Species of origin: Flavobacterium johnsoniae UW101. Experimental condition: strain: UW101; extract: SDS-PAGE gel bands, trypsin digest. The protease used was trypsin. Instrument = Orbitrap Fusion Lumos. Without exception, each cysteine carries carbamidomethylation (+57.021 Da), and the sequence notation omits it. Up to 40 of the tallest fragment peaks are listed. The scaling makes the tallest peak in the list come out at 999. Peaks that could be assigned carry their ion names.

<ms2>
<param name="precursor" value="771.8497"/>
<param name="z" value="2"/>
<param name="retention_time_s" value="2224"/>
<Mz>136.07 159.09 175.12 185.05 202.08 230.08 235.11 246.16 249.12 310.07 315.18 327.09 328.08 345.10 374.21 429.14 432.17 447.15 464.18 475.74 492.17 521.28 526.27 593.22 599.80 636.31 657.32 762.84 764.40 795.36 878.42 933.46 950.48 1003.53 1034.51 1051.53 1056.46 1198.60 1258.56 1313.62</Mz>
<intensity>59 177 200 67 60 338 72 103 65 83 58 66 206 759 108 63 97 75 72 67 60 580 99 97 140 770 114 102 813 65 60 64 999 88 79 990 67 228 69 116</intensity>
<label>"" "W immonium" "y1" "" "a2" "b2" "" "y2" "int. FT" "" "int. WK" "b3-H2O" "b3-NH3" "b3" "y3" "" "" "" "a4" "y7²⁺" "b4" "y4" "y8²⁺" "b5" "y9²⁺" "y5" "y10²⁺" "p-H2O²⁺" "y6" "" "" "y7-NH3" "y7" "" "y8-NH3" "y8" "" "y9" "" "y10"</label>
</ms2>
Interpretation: DNDFTWKDFQAR (confident, 99%)
Mods: none
Chemical formula: C69H95N19O22
Calculated monoisotopic mass: 1541.6899 Da
Intensity explained: 90%
Bonds covered: 10 of 11
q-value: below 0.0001
Organism: Flavobacterium johnsoniae
Neutral mass: 1541.685 Da
Order taken from the database: D1-N2